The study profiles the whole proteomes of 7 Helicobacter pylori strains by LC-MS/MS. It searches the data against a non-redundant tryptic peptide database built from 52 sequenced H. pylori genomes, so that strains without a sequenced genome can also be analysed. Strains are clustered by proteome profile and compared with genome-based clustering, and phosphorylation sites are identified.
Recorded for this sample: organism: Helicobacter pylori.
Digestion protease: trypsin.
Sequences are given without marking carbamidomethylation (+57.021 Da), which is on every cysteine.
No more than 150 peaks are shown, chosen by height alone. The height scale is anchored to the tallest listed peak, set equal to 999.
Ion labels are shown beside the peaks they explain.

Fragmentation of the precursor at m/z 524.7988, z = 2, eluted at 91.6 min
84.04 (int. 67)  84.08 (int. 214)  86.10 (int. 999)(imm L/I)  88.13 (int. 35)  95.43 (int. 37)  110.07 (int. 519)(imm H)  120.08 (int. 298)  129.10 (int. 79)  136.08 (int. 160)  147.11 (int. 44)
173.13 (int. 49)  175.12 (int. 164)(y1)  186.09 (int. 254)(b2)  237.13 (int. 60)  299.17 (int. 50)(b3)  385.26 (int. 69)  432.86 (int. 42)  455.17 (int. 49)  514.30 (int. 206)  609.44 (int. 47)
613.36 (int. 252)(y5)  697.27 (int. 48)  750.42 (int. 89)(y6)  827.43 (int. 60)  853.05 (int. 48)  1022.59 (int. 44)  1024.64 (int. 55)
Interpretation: NAIHLPLDR
Certainty: 95%
PTMs: none
Elemental formula: C46H77N15O13
Precursor error: +0.5 ppm
Intensity explained: 58%
Bond coverage: 4 of 8
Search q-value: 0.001
Protein: Toprim domain-containing protein (P1_ICEHptfs4b_30, A0A060CTZ8)
Taxon: Helicobacter pylori
Order not shown by the fragments: N1-A2, L5-D8